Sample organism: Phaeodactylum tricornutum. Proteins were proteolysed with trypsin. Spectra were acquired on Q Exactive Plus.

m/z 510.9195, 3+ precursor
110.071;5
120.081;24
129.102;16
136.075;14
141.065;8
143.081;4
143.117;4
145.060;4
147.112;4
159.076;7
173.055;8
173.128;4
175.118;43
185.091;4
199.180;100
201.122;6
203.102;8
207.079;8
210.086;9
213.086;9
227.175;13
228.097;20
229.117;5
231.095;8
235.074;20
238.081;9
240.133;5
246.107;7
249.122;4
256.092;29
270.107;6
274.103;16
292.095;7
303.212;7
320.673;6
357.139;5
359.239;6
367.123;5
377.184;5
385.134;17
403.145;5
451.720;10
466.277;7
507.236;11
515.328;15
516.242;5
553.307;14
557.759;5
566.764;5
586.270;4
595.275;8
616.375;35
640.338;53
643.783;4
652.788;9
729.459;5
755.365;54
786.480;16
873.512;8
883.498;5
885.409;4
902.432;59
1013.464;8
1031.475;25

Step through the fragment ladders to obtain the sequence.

Taking the precursor at m/z 510.9195 with its charge of 3+, we get a neutral mass of 1529.737 Da.

y series (read from the C-terminus; start 19.018, water plus a proton):
y1 175.118: +156.100 = R
y2 303.212: +128.094 = K
y3 466.277: +163.065 = Y
y4 553.307: +87.030 = S
y5 640.338: +87.031 = S
y6 755.365: +115.027 = D
y7 902.432: +147.067 = F
y8 1031.475: +129.043 = E
Between the last y ion and the whole peptide (MH+): 499.27 = a gap of unknown composition

Reading, N- to C-terminus: {499.27}EFDSSYKR (unresolved stretches are given as masses).

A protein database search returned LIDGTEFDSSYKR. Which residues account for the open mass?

LIDGT accounts for the 499.27 gap (calc. 499.264).
Total: 1529.736 Da calculated, 1529.737 Da from the precursor.

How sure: 0.99
What each peak is:
imm. F 120.081
imm. Y 136.075
internal GT-18 141.065
internal DG-28 145.060
internal GT 159.076
internal DG 173.055
y1 175.118
a2 199.180
internal ID-28 201.122
internal TE-28 203.102
internal TE-18 213.086
b2 227.175
internal ID 229.117
internal TE 231.095
internal DGT-18 256.092
internal DGT 274.103
y2 303.212
y5(2+) 320.673
internal DGTE 403.145
y7(2+) 451.720
y3 466.277
y8-18(2+) 507.236
y8(2+) 516.242
y4 553.307
y9-18(2+) 557.759
y9(2+) 566.764
y10-18(2+) 586.270
y10(2+) 595.275
y5 640.338
y11-18(2+) 643.783
y11(2+) 652.788
y6 755.365
y7-17 885.409
y7 902.432
y8-18 1013.464
y8 1031.475